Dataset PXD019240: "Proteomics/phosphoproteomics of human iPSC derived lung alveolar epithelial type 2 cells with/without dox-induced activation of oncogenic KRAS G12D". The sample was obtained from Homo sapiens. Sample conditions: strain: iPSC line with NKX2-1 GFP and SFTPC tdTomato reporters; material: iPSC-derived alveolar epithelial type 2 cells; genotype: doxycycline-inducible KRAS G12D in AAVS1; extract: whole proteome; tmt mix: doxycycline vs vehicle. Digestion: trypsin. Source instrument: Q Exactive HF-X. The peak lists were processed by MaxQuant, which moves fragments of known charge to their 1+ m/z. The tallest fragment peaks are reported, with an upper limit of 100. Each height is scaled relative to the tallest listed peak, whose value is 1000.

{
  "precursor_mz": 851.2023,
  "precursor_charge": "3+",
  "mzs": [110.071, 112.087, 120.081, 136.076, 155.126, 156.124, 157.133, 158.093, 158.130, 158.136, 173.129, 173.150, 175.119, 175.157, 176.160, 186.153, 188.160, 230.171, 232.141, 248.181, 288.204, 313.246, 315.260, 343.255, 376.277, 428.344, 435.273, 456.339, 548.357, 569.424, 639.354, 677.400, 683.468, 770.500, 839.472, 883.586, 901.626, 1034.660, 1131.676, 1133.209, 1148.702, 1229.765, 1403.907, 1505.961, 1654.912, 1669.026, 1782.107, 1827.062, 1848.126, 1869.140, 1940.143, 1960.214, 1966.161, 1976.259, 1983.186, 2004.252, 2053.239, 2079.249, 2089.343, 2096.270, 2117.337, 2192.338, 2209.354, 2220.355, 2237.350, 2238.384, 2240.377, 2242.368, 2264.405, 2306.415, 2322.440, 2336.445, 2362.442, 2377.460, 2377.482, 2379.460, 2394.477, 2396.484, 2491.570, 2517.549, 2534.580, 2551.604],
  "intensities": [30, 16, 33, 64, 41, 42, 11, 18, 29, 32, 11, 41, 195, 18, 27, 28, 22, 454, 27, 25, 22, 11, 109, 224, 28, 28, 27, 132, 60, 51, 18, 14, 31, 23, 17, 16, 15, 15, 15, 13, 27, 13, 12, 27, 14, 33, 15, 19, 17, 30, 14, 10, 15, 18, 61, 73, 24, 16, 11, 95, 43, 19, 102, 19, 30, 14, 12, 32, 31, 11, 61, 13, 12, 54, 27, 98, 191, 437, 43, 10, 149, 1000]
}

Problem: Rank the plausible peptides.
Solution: [+229.1629]-LIINSLYK[+229.1629]NK[+229.1629]EIFLR (99%)

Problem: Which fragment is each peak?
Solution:
175.119 → y(1)
288.204 → y(2)
435.273 → y(3)
548.357 → y(4)
677.400 → y(5)
1034.660 → y(6)
1148.702 → y(7)
1505.961 → y(8)
1669.026 → y(9)
1782.107 → y(10)
1869.140 → y(11)
1983.186 → y(12)
2096.270 → y(13)
2209.354 → y(14)
343.255 → b(1)
456.339 → b(2)
569.424 → b(3)
683.468 → b(4)
770.500 → b(5)
883.586 → b(6)
1403.907 → b(8)
2004.252 → b(11)
2117.337 → b(12)
2264.405 → b(13)
2377.482 → b(14)
158.093 → y(1)-NH3
1131.676 → y(7)-NH3
1966.161 → y(12)-NH3
2079.249 → y(13)-NH3
2192.338 → y(14)-NH3
315.260 → a(1)
428.344 → a(2)
1976.259 → a(11)
2089.343 → a(12)
2551.604 → parent
112.087 → immonium R-NH3
120.081 → immonium F
136.076 → immonium Y
230.171 → whole tag